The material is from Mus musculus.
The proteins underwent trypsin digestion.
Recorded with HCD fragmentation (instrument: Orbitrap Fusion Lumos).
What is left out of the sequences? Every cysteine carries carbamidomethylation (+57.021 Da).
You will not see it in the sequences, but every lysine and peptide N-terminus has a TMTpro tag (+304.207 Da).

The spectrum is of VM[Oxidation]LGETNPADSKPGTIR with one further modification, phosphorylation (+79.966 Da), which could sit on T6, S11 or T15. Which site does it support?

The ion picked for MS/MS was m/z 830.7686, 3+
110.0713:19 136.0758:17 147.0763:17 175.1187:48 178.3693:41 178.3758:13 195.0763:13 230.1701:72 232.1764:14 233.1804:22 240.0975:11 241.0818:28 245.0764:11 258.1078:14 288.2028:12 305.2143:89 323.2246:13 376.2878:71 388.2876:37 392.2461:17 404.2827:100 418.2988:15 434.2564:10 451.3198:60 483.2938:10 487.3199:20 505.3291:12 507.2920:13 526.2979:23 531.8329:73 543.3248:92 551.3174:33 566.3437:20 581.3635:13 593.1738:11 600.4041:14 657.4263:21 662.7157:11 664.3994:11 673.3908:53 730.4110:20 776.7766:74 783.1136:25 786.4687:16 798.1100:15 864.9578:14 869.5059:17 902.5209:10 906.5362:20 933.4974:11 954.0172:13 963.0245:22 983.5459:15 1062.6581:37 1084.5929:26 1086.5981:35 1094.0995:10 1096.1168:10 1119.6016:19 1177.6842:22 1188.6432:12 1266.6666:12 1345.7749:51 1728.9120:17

Position of the modification: T6. Written out: VM[Oxidation]LGET[Phospho]NPADSKPGTIR. The ion evidence from y7^2 at 531.8329, y10^2 at 673.3908 and y10 at 1345.7749 matches a modified T6 and not a modification on S11. Compatible with y7^2 at 531.8329, y5 at 543.3248 and y10^2 at 673.3908: T6. Not compatible: T15.

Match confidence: 99%
Marked peaks: 175.1187 -> y1, 288.2028 -> y2, 305.2143 -> tag ion, 376.2878 -> a1, 404.2827 -> b1, 487.3199 -> b2-CH4SO, 526.2979 -> y5-NH3, 531.8329 -> y7^2, 543.3248 -> y5, 551.3174 -> b2, 600.4041 -> b3-CH4SO, 657.4263 -> b4-CH4SO, 664.3994 -> b3, 673.3908 -> y10^2, 730.4110 -> y11^2, 786.4687 -> b5-CH4SO, 798.1100 -> precursor-H3PO4^3, 864.9578 -> y14-H3PO4^2, 933.4974 -> b6-H3PO4, 1062.6581 -> y7, 1177.6842 -> y8, 1345.7749 -> y10, 1728.9120 -> y14-H3PO4